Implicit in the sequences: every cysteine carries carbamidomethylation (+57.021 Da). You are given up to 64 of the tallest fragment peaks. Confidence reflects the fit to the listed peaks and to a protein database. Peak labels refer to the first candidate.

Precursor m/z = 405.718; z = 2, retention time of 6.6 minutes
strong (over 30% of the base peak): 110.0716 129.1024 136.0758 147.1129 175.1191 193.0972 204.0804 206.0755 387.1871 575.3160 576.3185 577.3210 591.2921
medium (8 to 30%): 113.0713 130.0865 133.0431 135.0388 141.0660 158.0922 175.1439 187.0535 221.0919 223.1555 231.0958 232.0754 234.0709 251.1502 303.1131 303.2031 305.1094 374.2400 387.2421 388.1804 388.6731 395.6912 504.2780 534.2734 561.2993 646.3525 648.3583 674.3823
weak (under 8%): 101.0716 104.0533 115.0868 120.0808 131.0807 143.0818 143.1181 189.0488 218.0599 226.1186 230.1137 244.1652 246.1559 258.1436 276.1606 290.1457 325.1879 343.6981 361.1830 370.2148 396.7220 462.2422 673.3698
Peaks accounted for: [(147.11, "y1 +K"), (576.32, "y5"), (673.37, "y6 +P"), (462.24, "b4"), (129.10, "y1-18"), (130.09, "y1-17"), (101.07, "immonium Q"), (104.05, "immonium M"), (110.07, "immonium H")]
Potential peptides: {"HPQVMAK": "fairly high"}
Molecular formula: C35H59N11O9S
Monoisotopic mass: 809.4218 Da
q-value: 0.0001
Measured neutral mass: 809.421 Da

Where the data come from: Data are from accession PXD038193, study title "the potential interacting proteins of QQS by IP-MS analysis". The material is from Arabidopsis thaliana. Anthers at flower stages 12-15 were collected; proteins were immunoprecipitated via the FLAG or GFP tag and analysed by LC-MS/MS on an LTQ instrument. Sample details: material: anthers; time: flower stage 12-15; genotype: QQS overexpression (35S:QQS-Flag); extract: anti-FLAG immunoprecipitation. Proteolytic enzyme: trypsin. The measurements used LTQ as the mass spectrometer and HCD for fragmentation.